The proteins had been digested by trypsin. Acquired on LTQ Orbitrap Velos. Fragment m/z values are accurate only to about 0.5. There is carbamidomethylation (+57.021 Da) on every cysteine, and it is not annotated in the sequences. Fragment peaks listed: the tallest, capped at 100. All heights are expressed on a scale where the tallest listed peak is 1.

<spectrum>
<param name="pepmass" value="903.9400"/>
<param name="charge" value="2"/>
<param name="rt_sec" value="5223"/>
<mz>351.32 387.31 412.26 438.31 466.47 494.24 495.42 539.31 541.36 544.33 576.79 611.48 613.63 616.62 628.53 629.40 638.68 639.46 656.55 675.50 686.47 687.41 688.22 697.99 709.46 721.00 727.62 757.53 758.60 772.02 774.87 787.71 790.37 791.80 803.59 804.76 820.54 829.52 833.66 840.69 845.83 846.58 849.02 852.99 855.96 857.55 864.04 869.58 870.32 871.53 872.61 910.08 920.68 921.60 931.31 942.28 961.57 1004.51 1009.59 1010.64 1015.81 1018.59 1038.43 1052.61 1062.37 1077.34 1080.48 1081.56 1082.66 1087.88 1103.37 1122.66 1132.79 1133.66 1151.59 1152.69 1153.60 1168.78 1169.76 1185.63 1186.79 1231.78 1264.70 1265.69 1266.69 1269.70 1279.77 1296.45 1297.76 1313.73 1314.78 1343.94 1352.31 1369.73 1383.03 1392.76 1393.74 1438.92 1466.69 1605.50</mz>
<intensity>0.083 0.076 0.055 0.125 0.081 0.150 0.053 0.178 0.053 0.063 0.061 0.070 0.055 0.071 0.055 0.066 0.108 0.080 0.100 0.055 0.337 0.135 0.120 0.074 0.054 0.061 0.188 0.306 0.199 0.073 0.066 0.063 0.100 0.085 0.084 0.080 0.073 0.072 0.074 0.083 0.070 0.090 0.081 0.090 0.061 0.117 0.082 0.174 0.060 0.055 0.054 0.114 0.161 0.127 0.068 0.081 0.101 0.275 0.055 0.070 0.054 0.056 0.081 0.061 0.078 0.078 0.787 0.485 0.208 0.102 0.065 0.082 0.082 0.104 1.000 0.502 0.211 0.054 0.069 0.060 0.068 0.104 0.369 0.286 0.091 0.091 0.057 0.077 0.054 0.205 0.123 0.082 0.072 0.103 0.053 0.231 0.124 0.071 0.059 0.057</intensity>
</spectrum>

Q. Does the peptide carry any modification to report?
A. No.

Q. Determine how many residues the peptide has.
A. Number of residues: 16.

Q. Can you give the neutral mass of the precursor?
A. With 1.00728 as the proton mass, (m/z − 1.00728) × 2 = 1805.865 Da.

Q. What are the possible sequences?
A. VSDLQLACYAFTSFGK
Estimated confidence: confident, 99%
Also possible: n/a

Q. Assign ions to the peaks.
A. 351.32 y3; 438.31 y4; 539.31 y5; 686.47 y6; 757.53 y7; 920.68 y8; 1080.48 y9; 1151.59 y10; 1264.70 y11; 1392.76 y12; 656.55 b6; 727.62 b7; 1369.73 b12; 709.46 b7-H2O; 869.58 b8-H2O; 387.31 a4; 628.53 a6; 687.41 y6 isotope; 1081.56 y9 isotope; 1152.69 y10 isotope; 1265.69 y11 isotope; 1393.74 y12 isotope

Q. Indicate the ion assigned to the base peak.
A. Peak at m/z 1151.59, assigned y10: the last 10 residues (ACYAFTSFGK), charge 1+.

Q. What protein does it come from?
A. Peroxisomal carnitine O-octanoyltransferase (CROT, A0A8V0XIT5), residues 391 to 406.

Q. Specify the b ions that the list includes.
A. b6, b7 and b12.

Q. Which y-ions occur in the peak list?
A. y3, y4, y5, y6, y7, y8, y9, y10, y11 and y12.